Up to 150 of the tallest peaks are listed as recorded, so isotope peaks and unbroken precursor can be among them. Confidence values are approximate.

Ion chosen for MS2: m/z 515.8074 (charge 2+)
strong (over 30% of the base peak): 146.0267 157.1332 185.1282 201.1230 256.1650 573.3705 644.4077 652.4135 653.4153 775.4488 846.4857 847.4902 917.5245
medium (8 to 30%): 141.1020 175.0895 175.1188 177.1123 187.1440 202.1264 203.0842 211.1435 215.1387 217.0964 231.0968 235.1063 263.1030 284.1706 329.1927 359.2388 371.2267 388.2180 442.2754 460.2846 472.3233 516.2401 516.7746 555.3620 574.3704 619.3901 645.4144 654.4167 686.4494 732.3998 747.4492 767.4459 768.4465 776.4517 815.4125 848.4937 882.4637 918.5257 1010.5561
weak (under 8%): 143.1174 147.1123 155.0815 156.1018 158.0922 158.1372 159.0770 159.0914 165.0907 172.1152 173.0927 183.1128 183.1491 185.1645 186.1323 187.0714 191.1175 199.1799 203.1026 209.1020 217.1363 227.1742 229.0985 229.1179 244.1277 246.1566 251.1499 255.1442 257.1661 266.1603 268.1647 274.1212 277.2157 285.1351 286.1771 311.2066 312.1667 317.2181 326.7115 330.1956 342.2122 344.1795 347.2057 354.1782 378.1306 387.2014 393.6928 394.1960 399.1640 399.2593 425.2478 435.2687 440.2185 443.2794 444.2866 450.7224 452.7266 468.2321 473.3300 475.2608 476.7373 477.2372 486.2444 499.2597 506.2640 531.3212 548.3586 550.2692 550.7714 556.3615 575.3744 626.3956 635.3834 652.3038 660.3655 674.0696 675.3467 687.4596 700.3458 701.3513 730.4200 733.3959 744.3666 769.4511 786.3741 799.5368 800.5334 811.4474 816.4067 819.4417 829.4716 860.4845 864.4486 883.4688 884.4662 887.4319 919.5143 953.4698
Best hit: LAAMATLLAR (99%)
Modifications: none
Precursor mass error: -0.2 ppm
Intensity explained: 52%
Bonds covered: 9 of 9
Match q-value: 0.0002
Protein's organism: Rattus norvegicus
Order taken from the database: none
Ions assigned: 846.4857 (y8), 644.4077 (y6), 185.1282 (b2), 573.3705 (y5), 775.4488 (y7), 847.4902 (y8 isotope), 157.1332 (a2), 917.5245 (y9), 256.1650 (b3), 645.4144 (y6 isotope), 776.4517 (y7 isotope), 918.5257 (y9 isotope), 175.1188 (y1), 574.3704 (y5 isotope), 187.1440 (TL-CO internal), 767.4459 (b8-H2O), 203.0842 (AM internal), 848.4937 (y8 2nd isotope), 359.2388 (y3), 175.0895 (AM-CO internal), 472.3233 (y4), 555.3620 (y5-H2O), 215.1387 (TL internal), 768.4465 (b8-H2O isotope), 199.1799 (LL-CO internal), 626.3956 (y6-H2O), 158.0922 (y1-NH3), 556.3615 (y5-H2O isotope), 246.1566 (y2), 257.1661 (b3 isotope), 186.1323 (b2 isotope), 274.1212 (AAM internal), 575.3744 (y5 2nd isotope), 342.2122 (y3-NH3), 769.4511 (b8-H2O 2nd isotope), 227.1742 (LL internal), 268.1647 (ATL-H2O internal), 158.1372 (a2 isotope), 399.2593 (ATLL internal), 286.1771 (ATL internal), 173.0927 (AT internal), 155.0815 (AT-H2O internal), 387.2014 (b4), 473.3300 (y4 isotope)
Apparently also in the isolation window: TEIIILATR [z=2] - 231.0968 (b2), 344.1795 (b3), 347.2057 (y3), 460.2846 (y4), 799.5368 (y7)

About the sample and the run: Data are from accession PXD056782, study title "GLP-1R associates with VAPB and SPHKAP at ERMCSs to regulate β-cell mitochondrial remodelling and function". organism=Rattus norvegicus. enzyme=trypsin. Instrument: Q Exactive (fragmentation by HCD).